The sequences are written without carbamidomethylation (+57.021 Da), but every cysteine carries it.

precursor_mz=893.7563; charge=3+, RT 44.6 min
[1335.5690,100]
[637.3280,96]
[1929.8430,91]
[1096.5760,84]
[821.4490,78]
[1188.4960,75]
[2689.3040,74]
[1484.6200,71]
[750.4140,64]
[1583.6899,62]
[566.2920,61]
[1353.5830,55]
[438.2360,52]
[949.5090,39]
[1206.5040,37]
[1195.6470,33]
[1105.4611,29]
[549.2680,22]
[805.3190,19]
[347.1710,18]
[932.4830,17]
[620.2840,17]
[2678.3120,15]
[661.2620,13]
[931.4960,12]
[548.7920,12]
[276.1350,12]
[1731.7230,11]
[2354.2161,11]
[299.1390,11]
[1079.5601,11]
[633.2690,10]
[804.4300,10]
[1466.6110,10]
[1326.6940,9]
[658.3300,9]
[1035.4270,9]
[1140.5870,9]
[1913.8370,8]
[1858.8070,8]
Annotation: 438.2360 = y3+ | 566.2920 = y4+ | 637.3280 = y5+ | 750.4140 = y6+ | 821.4490 = y7+ | 949.5090 = y8+ | 1096.5760 = y9+ | 548.7920 = y9++ | 1195.6470 = y10+ | 1326.6940 = y11+ | 661.2620 = b6+ | 805.3190 = b8+ | 1105.4611 = b11+ | 1206.5040 = b12+ | 1353.5830 = b13+ | 1484.6200 = b14+ | 1583.6899 = b15+ | 1858.8070 = b17+ | 1929.8430 = b18+ | 549.2680 = y4-NH3+ | 804.4300 = y7-NH3+ | 932.4830 = y8-NH3+ | 1079.5601 = y9-NH3+ | 1188.4960 = b12-H2O+ | 1335.5690 = b13-H2O+ | 1466.6110 = b14-H2O+ | 299.1390 = a2+ | 633.2690 = a6+ | 276.1350 = internal-FQ | 347.1710 = internal-FQA
Matches:
1. YYGGGYGSTQATFMVFQALAQYQK [firm, 99%]
Chemical formula: C124H175N29O36S
Calculated monoisotopic mass: 2678.2475 Da
Share of listed intensity explained: 87%
Backbone bonds with an ion: 13 of 23
Measured neutral mass: 2678.247 Da
Residues the ladder does not order: Y1-Y6, G7-S8, T9-A11, Y22-K24

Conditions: The sample was prepared from Homo sapiens. The study asks which factors drive structural valve deterioration of bioprosthetic heart valves fixed with ethylene glycol diglycidyl ether (EGDE) instead of glutaraldehyde. Proteomes of EGDE-treated bioprosthetic valves explanted because of structural valve deterioration were compared with native aortic valves excised for calcific aortic valve disease. Leaflet tissue homogenised in T-PER with protease inhibitors, acetone precipitation, urea, DTT/iodoacetamide, trypsin digestion, C18 ZipTip desalting; nanoUHPLC C18 (Bruker Fifteen column), timsTOF Pro DDA-PASEF, positive mode. Digestion of the proteins employed trypsin.